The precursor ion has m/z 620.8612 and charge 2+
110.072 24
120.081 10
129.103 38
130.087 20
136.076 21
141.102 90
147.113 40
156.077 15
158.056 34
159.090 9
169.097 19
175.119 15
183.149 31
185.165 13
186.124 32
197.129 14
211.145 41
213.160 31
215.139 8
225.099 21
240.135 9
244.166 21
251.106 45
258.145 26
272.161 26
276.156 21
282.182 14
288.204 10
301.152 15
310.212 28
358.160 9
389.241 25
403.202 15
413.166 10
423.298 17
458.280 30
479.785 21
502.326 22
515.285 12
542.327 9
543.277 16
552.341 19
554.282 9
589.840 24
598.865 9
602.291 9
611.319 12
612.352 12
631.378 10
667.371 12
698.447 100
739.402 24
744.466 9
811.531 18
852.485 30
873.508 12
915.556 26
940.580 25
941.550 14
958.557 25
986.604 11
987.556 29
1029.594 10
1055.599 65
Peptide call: (+57.02)-KDEIPVLLEK, 70% / K(+57.02)DEIPVLLEK, 20%
Species: Saccharomyces cerevisiae
Measured neutral mass: 1239.708 Da
Peak assignments (top candidate):
129.103 y1-H2O
130.087 y1-NH3
147.113 y1
186.124 b1
258.145 y2-H2O
276.156 y2
301.152 b2
310.212 int(IPV)
358.160 int(DEI)
389.241 y3
413.166 b3-NH3
423.298 int(IPVL)
502.326 y4
515.285 a4
543.277 b4
552.341 int(PVLLE)
612.352 parent-NH3++
698.447 y6
739.402 b6
811.531 y7
852.485 b7
940.580 y8
1055.599 y9

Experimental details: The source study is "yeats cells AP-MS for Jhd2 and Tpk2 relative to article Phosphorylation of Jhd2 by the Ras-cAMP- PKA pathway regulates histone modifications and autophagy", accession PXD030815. Organism of origin: Saccharomyces cerevisiae. Sample details: material: affinity-purified protein complexes from cell lysate; medium: YPD rich medium; time: grown to OD600 1.0; extract: anti-FLAG or IgG bead affinity purification, on-bead trypsin digest. enzyme=trypsin. Recorded with HCD fragmentation (instrument: Q Exactive HF).